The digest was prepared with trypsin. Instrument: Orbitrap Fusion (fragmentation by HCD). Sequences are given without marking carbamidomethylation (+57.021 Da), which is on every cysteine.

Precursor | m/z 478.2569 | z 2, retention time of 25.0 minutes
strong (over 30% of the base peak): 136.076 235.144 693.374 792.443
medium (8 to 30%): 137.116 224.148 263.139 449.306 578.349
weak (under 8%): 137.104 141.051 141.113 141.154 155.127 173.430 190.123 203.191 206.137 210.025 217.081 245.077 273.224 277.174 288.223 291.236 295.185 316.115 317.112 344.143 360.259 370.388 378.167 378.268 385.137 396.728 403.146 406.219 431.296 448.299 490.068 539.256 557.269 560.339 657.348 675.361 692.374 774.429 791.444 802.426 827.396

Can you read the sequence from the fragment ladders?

Precursor: m/z 478.2569; charge: 2+; neutral mass: 954.499 Da.

The y ions, taken from the C-terminus, build up from water plus a proton (19.018):
y1 155.127: +136.109 = K(+8.01)
y2 291.236: +136.109 = K(+8.01)
y3 378.268: +87.032 = S
y4 449.306: +71.038 = A
y5 578.349: +129.043 = E
y6 693.374: +115.025 = D
y7 792.443: +99.069 = V
Step from the last y ion to MH+: 163.06 = Y

b ions: N-terminus first, starting mass one proton (1.007):
b2 263.139: +262.132 = a gap consistent with V + Y
b3 378.167: +115.028 = D

For the matched peptide, YVDEASK[Label:13C(6)15N(2)]K[Label:13C(6)15N(2)], the calculated mass is 954.499 Da.

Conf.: 0.99
Annotation: 136.076 [Y immonium]; 137.116 [y1-H2O]; 155.127 [y1]; 206.137 [SK[Label:13C(6)15N(2)]-H2O internal]; 217.081 [DE-CO internal]; 224.148 [SK[Label:13C(6)15N(2)] internal]; 235.144 [a2]; 245.077 [DE internal]; 263.139 [b2]; 273.224 [y2-H2O]; 277.174 [ASK[Label:13C(6)15N(2)]-H2O internal]; 291.236 [y2]; 295.185 [ASK[Label:13C(6)15N(2)] internal]; 316.115 [DEA internal]; 344.143 [VDE internal]; 360.259 [y3-H2O]; 378.167 [b3]; 378.268 [y3]; 396.728 [y7^2]; 403.146 [DEAS internal]; 431.296 [y4-H2O]; 449.306 [y4]; 560.339 [y5-H2O]; 578.349 [y5]; 675.361 [y6-H2O]; 693.374 [y6]; 774.429 [y7-H2O]; 792.443 [y7]